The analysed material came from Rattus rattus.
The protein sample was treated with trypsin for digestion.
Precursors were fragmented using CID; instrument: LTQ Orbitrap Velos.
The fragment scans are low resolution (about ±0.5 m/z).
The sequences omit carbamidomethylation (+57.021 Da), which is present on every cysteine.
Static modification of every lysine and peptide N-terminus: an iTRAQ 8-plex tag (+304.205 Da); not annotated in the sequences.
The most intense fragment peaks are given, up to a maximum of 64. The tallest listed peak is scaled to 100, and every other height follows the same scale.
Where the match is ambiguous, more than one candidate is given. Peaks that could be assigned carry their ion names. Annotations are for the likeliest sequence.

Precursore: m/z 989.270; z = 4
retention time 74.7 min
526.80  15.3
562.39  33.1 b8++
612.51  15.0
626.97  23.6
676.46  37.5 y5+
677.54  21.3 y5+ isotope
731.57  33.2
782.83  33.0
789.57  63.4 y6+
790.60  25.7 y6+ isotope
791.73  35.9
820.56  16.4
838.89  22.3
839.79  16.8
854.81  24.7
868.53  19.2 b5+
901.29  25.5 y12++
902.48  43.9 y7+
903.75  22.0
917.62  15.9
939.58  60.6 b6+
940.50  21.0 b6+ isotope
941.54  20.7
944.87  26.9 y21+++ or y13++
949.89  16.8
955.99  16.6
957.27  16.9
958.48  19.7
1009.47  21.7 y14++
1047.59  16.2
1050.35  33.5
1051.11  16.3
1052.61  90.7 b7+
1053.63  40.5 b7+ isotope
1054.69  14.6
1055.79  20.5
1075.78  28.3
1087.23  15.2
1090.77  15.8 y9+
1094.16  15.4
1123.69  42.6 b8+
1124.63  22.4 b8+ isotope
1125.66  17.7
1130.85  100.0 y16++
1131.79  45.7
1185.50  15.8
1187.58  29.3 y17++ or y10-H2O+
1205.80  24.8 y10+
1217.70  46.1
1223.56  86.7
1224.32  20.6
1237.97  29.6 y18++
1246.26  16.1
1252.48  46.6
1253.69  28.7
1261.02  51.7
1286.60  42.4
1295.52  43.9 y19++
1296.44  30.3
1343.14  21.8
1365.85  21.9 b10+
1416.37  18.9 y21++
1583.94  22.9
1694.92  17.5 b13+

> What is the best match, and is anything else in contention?
TAFDEAIAELDTLNEESYKDSTLIM[Oxidation]QLLR [very high]

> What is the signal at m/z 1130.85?
That's y16++ at m/z 1130.85, in other words the last 16 residues (NEESYKDSTLIMQLLR), charge 2+.

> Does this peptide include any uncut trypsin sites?
1 in total, after K19.